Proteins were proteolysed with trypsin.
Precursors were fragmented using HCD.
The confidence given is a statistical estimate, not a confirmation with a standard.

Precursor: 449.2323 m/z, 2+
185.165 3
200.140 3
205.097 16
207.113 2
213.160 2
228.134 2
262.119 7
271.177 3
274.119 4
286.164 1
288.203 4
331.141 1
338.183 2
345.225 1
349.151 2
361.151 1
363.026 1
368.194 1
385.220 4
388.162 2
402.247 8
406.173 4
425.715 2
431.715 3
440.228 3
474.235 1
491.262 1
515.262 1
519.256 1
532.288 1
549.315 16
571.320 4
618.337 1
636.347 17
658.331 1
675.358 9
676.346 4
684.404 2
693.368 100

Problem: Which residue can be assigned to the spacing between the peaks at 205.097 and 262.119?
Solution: They sit 57.022 apart, and that matches glycine (G) (residue mass 57.021).

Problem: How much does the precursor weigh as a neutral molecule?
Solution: That works out to 896.450 Da: (m/z − 1.00728) × 2.

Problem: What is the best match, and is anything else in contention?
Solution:
1) GFGSFNIR 0.99

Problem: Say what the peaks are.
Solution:
y6 693.368
y5 636.347
y4 549.315
b2 205.097
y6-H2O 675.358
y3 402.247
b3 262.119
y2 288.203
y3-NH3 385.220
y6-NH3 676.346
internal-GSFN 406.173
parent-H2O^2+ 440.228
y2-NH3 271.177
internal-NI-CO 200.140
y6-H2O^2+ 338.183
internal-NI 228.134
b4 349.151
y4-NH3 532.288
b4-H2O 331.141
y5-H2O 618.337

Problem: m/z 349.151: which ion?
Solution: The ion b4 gives the peak at m/z 349.151; it corresponds to the first 4 residues (GFGS), charge 1+.

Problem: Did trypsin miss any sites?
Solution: There are none.

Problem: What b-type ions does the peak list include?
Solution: b2, b3 and b4.